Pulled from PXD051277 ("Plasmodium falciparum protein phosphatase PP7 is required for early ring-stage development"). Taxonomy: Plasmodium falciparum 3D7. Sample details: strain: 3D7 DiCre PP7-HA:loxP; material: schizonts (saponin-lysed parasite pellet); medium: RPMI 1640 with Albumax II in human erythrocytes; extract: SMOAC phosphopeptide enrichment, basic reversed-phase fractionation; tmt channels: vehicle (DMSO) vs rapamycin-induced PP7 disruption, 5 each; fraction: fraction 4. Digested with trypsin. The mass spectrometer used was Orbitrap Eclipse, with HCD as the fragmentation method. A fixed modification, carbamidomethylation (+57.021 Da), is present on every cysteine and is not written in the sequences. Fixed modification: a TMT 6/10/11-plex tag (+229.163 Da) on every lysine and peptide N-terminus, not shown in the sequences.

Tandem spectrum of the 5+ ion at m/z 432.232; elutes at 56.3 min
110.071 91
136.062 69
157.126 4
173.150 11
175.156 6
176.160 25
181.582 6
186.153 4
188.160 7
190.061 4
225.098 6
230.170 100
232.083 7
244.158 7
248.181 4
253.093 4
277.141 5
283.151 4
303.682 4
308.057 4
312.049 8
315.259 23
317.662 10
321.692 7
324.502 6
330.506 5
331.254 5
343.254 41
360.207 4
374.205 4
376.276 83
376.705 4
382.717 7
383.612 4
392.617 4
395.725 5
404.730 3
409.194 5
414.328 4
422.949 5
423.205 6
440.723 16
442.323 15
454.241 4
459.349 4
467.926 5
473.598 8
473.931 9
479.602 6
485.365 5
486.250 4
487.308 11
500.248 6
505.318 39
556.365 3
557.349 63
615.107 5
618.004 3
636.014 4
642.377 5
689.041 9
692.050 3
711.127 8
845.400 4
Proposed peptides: {"LVNHRDRS[Phospho]LDHEK": "high, 99%"}
Chemical formula: C83[13C]8H152N27[15N]2O29P | Bonds covered: 6 of 12 | Protein match: peptidylprolyl isomerase (PF3D7_0812500, Q8IAW1) | Position in protein: 844-856 | Taxon: Plasmodium falciparum | Neutral mass: 2156.124 Da | Residues whose order the peaks leave open: H4-D10
Fragment assignments: 110.071 imm. H; 230.170 intact tag; 244.158 y2-18^2; 315.259 a1; 321.692 y3^2; 343.254 b1; 376.276 y1; 409.194 internal HRD; 414.328 a2; 442.323 b2; 487.308 y2-18; 505.318 y2; 556.365 b3; 642.377 y3